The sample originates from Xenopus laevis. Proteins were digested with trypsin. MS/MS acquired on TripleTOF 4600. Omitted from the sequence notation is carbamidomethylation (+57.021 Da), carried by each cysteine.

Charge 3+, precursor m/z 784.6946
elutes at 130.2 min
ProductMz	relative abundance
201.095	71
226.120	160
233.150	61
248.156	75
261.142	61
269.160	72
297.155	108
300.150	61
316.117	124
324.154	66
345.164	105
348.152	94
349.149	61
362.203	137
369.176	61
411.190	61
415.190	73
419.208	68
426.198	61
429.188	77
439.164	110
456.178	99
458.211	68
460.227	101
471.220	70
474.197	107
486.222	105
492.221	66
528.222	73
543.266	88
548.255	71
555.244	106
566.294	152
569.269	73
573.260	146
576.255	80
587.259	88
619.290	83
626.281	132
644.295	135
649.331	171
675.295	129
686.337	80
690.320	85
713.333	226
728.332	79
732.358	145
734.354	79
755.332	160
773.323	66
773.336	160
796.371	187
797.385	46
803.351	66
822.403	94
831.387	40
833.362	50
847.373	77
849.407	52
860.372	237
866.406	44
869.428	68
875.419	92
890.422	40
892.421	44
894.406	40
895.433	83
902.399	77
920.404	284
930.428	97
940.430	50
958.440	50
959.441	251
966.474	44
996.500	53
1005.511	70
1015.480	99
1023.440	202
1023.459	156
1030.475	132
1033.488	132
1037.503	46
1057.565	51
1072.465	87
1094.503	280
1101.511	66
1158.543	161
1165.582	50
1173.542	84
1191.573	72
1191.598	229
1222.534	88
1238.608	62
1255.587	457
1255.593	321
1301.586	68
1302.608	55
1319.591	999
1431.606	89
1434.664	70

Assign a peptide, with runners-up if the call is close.
#1 SAGEEVAEFLPGAAYM[Oxidation]M[Oxidation]GFNTK | 0.99

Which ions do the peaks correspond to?
internal PGA	226.120
y2	248.156
internal PGAA	297.155
internal GEE	316.117
y3	362.203
b5-H2O	456.178
b6-H2O	555.244
y5	566.294
b6	573.260
b7-H2O	626.281
b7	644.295
y6-CH4SO	649.331
y6	713.333
b8-H2O	755.332
b8	773.336
y7-CH4SO	796.371
y7	860.372
y16 2+	890.422
b9-H2O	902.399
b9	920.404
y8-CH4SO	959.441
b10-H2O	1015.480
y8	1023.440
y9-CH4SO	1030.475
b10	1033.488
y10-CH4SO	1101.511
y11	1222.534
y12-CH4SO	1255.587
y12-H2O	1301.586
y12	1319.591

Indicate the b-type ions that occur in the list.
b6, b7, b8, b9 and b10.

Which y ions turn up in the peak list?
y2, y3, y5, y6, y7, y8, y11, y12 and y16.

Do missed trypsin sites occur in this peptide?
Zero missed sites.